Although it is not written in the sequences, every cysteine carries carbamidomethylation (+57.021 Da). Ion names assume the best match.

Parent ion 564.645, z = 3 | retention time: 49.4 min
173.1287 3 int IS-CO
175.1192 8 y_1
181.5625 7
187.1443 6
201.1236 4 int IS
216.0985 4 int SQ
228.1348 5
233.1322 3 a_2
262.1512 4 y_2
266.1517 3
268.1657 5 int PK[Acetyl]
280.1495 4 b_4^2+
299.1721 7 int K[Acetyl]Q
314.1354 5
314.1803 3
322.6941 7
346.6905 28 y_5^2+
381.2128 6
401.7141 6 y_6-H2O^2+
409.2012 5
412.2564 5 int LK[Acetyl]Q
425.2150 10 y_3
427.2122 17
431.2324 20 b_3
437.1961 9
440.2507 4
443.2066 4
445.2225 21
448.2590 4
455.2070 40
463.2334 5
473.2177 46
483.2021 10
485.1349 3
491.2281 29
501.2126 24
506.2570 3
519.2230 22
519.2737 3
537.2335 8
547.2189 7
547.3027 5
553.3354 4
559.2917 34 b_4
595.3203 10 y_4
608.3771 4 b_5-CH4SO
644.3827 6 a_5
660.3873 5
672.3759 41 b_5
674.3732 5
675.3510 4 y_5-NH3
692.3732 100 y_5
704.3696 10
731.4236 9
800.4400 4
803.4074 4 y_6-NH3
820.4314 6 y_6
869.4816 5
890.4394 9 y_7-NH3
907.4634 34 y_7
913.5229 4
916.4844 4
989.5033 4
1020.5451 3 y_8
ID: M[Oxidation]LK[Acetyl]QIISQPK[Acetyl]YSR
Conf.: good, 85%
Mods: oxidation on M1, acetylation on K3 and acetylation on K10
Explained intensity: 50%
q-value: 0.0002
Taxon: Saccharomyces cerevisiae

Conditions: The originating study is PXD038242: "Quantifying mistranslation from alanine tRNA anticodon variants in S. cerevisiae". This one is from Saccharomyces cerevisiae. Sample details: material: cells; medium: medium lacking leucine and uracil. The digestion used trypsin. Acquisition: HCD on Orbitrap Eclipse.